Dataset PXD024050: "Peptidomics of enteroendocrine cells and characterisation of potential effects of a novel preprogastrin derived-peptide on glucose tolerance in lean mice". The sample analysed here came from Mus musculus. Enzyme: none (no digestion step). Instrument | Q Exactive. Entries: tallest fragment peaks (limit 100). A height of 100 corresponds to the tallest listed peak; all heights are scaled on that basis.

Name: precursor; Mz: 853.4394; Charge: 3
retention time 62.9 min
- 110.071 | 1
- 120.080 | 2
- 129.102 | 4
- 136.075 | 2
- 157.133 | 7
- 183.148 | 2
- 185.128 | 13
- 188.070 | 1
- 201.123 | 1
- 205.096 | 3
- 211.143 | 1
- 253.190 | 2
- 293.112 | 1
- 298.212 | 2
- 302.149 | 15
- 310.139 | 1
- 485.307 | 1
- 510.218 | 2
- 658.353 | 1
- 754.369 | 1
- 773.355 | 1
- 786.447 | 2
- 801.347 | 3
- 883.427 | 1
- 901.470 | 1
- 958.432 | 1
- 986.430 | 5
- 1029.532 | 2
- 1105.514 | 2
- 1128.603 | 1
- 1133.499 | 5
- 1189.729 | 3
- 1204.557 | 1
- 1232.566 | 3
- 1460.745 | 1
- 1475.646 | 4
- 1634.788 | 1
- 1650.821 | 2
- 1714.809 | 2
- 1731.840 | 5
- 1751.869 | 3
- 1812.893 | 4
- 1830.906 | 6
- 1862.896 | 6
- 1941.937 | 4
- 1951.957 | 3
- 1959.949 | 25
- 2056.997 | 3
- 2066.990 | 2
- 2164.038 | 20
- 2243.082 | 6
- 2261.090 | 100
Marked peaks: y1 at 205.096 | y2 at 302.149 | y5 at 658.353 | y6 at 786.447 | y7 at 901.470 | y8 at 1029.532 | y9 at 1128.603 | y12 at 1460.745 | y15 at 1751.869 | y17 at 1951.957 | y18 at 2066.990 | y19 at 2164.038 | y20 at 2261.090 | y20(3+) at 754.369 | b2 at 185.128 | b3 at 298.212 | y16-H2O at 1862.896 | y20-H2O at 2243.082 | a2 at 157.133 | LP-CO internal at 183.148 | LP internal at 211.143 | PPD internal at 310.139 | KKVE internal at 485.307 | PPDAE internal at 510.218 | Imm-H at 110.071 | Imm-F at 120.080
Ranked matches: {"ALLPPDAEGPHGQFVQDKKVEPW": 0.99}
Chemical formula: C118H176N30O34 | Protein's organism: Mus musculus | Order not fixed by the main ion series: A1-L2, A7-E8, G9-H11, G12-F14, K19-E21